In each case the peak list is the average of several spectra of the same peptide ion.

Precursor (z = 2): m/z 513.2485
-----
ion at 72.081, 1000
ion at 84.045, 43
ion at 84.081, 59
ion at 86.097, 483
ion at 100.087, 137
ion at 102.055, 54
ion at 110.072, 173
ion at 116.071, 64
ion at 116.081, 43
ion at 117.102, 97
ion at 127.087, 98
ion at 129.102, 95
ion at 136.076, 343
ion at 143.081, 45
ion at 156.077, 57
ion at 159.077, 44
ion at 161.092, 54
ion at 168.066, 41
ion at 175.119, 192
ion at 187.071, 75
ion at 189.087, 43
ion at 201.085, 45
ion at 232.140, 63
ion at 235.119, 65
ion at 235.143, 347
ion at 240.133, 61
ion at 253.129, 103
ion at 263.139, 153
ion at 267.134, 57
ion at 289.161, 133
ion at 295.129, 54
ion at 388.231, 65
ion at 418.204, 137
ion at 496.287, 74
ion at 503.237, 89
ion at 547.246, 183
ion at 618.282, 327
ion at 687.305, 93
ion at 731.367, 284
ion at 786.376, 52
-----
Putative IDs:
1. VYL(+31.99)AEEGGR	very high, 99%
Modifications: dioxidation on L3
Monoisotopic mass: 1024.4825 Da
Intensity explained: 64%
Protein match: Protease 7 (ompT, P09169)
Position in protein: 49-57
Order not fixed by the main ion series: V1-Y2
Annotated peaks:
-----
ion at 72.081, 1000 = imm. V
ion at 84.045, 43 = imm. E-H2O
ion at 84.081, 59 = unassigned
ion at 86.097, 483 = imm. L/I
ion at 100.087, 137 = unassigned
ion at 102.055, 54 = imm. E
ion at 110.072, 173 = unassigned
ion at 116.071, 64 = unassigned
ion at 116.081, 43 = unassigned
ion at 117.102, 97 = unassigned
ion at 127.087, 98 = unassigned
ion at 129.102, 95 = unassigned
ion at 136.076, 343 = imm. Y
ion at 143.081, 45 = unassigned
ion at 156.077, 57 = unassigned
ion at 159.077, 44 = internal-EG-CO
ion at 161.092, 54 = unassigned
ion at 168.066, 41 = unassigned
ion at 175.119, 192 = y1
ion at 187.071, 75 = internal-EG
ion at 189.087, 43 = unassigned
ion at 201.085, 45 = internal-AE
ion at 232.140, 63 = y2
ion at 235.119, 65 = unassigned
ion at 235.143, 347 = a2
ion at 240.133, 61 = unassigned
ion at 253.129, 103 = unassigned
ion at 263.139, 153 = b2
ion at 267.134, 57 = unassigned
ion at 289.161, 133 = y3
ion at 295.129, 54 = unassigned
ion at 388.231, 65 = unassigned
ion at 418.204, 137 = y4
ion at 496.287, 74 = unassigned
ion at 503.237, 89 = unassigned
ion at 547.246, 183 = y5
ion at 618.282, 327 = y6
ion at 687.305, 93 = unassigned
ion at 731.367, 284 = unassigned
ion at 786.376, 52 = unassigned
-----

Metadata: The sample derives from Escherichia coli. Fragmentation method: HCD.